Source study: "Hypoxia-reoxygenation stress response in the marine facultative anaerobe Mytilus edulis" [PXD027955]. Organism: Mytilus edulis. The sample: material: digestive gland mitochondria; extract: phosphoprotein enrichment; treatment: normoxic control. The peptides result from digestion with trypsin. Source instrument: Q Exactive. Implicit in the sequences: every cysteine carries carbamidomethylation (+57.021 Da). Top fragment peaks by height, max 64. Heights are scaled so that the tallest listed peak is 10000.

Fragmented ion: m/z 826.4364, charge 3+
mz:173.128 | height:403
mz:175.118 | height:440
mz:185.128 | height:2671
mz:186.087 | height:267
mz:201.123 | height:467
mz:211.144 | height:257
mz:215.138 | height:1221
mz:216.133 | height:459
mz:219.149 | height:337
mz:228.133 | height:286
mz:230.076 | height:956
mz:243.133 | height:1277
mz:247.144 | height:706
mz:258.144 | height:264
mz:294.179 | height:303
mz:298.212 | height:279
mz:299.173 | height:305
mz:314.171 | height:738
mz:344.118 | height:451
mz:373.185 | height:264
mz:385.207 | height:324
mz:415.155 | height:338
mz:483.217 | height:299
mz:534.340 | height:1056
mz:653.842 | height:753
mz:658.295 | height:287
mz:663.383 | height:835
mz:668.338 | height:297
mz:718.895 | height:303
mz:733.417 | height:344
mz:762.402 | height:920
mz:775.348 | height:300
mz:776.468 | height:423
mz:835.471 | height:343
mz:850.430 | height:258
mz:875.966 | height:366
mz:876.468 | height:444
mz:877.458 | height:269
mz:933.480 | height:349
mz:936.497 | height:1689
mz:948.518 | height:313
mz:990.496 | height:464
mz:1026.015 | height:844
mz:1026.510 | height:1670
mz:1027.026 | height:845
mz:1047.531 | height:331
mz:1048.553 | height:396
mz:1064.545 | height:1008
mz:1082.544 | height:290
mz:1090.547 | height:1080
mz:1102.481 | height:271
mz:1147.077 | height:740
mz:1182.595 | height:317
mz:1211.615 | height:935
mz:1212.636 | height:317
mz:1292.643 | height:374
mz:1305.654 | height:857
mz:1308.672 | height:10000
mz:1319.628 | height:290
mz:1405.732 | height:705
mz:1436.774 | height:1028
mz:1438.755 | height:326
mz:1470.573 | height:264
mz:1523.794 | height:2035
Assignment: LALEANDNISKPFQCLEFLVR
Certainty: very strong, 99%
Runners-up: nothing close
PTMs: only the fixed ones; Molecular formula: C111H177N29O33S; Monoisotopic mass: 2476.2784 Da; Precursor mass error: +3.6 ppm; Share of listed intensity explained: 78%; Cleavages seen: 17 of 20; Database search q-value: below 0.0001; From protein: ATL (MEDL_2902, A0A8S3PUR0); Neutral mass: 2476.287 Da; Residues whose order the peaks leave open: N8-I9, F18-V20
Peak assignments:
internal-IS-CO 173.128
y1 175.118
b2 185.128
internal-AN 186.087
internal-IS 201.123
internal-LE-CO 215.138
internal-SK 216.133
internal-NI 228.133
internal-ND 230.076
internal-LE 243.133
b3 298.212
internal-ALE 314.171
internal-NDN 344.118
internal-PFQ 373.185
internal-ALEA 385.207
internal-ANDN 415.155
y4 534.340
y5 663.383
y11(2+) 718.895
y12(2+) 762.402
y6 776.468
y14(2+) 875.966
y14(2+)+i 876.468
y15(2+) 933.480
y7 936.497
y16(2+) 990.496
y17(2+) 1026.015
y17(2+)+i 1026.510
y8-NH3 1047.531
y8 1064.545
y18(2+) 1090.547
y19(2+) 1147.077
y20(2+) 1182.595
y9 1211.615
y10 1308.672
y11 1436.774
y12 1523.794